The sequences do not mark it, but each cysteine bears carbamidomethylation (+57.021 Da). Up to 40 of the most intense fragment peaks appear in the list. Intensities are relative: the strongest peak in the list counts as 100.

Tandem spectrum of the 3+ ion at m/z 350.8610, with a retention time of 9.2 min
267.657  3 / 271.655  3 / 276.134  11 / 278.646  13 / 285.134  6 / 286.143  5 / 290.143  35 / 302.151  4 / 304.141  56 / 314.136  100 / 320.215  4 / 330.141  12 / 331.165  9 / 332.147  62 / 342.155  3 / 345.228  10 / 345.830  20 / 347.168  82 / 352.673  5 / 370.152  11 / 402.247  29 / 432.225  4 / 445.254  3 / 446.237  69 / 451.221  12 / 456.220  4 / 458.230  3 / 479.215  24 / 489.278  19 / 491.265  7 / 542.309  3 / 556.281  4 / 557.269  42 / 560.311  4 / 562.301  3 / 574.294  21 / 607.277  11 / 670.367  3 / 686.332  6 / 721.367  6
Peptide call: SKFGAASGVAR
Confidence: fairly high, 90%
Elemental formula: C45H75N15O14; Explained intensity: 11%; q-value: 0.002; Taxon: Myxococcus xanthus; Order not shown by the fragments: S1-A5, V9-R11
Annotation:
402.247,y4
489.278,y5
345.228,y3
491.265,b5
560.311,y6
271.655,y6-H2O 2+
670.367,y8-H2O
562.301,b6
542.309,y6-H2O

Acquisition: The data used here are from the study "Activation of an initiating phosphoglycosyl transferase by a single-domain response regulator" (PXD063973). The sample analysed here came from Myxococcus xanthus DK 1622. Recorded for this sample: strain: DK1622 background; material: cells. Proteolysis was carried out with trypsin. Fragment spectra were generated by HCD and measured on Orbitrap Exploris 480.